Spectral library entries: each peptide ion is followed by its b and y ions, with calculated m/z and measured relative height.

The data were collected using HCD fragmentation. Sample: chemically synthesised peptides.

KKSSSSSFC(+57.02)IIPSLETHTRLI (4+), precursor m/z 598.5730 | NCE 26
129.102   4% b2^2
132.102   2% y1
257.197   1% b2
346.682   1% b7^2
370.724   1% y6^2
389.556   6% y10^3
401.287   1% y3
420.217   4% b8^2
427.250   2% y11^3
491.788   1% y8^2
500.232   12% b9^2
502.335   2% y4
518.289   8% y13^3
518.293   8% b5
535.304   3% y9^2
556.774   19% b10^2
567.312   4% y14^3
583.830   100% y10^2
605.325   2% b6
613.316   15% b11^2
639.394   2% y5
640.372   29% y11^2
692.357   5% b7
696.914   13% y12^2
740.441   2% y6
776.929   13% y13^2
839.426   4% b8
850.464   2% y14^2
869.484   2% y7
945.475   1% b17^2
999.456   2% b9
1069.600   1% y9
1112.541   4% b10
1166.653   5% y10
1225.625   1% b11
1279.737   1% y11

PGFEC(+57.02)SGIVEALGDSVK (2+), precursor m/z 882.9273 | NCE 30
147.113   54% y1
155.081   78% b2
246.181   22% y2
302.150   84% b3
333.213   51% y3
431.193   92% b4
459.251   9% y9^2
505.262   77% y5
591.223   28% b5
618.346   40% y6
678.255   15% b6
689.383   62% y7
732.356   6% y14^2
735.277   18% b7
818.425   82% y8
848.361   55% b8
917.494   100% y9
947.429   34% b9
1030.578   15% y10
1076.472   24% b10
1087.599   58% y11
1147.509   23% b11
1174.631   71% y12
1260.593   12% b12
1334.662   78% y13
1432.641   10% b14
1463.705   31% y14
1667.795   13% y16

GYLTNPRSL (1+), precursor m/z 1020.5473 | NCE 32
221.092   22% b2
334.176   22% b3
435.224   13% b4
472.288   100% y4
586.331   14% y5
802.421   51% b7
889.453   13% b8

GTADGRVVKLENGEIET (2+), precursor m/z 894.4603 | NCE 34
120.066   3% y1
159.076   17% b2
249.108   2% y2
499.293   13% b10^2
558.263   24% b6
563.814   18% b11^2
620.836   7% b12^2
649.347   8% b13^2
657.331   21% b7
713.868   33% b14^2
722.394   5% y13^2
756.400   100% b8
770.410   14% b15^2
834.931   6% b16^2
884.495   47% b9
997.579   21% b10
1032.521   4% y9
1126.621   28% b11
1240.664   10% b12
1297.686   7% b13
1426.729   19% b14

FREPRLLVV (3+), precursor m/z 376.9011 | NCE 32
118.086   41% y1
217.155   2% y2
304.177   7% b2
343.690   100% b5^2
400.232   51% b6^2
433.219   18% b3
456.774   92% b7^2
506.309   14% b8^2
530.272   2% b4
686.373   1% b5
799.457   2% b6
912.541   7% b7

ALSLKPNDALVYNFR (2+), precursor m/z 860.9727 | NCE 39
175.119   56% y1
185.128   100% b2
272.160   79% b3
322.187   50% y2
599.294   19% y4
698.362   7% y5
811.446   10% y6
882.483   50% y7
997.510   8% y8
1111.553   5% y9
1208.606   83% y10
1336.701   7% y11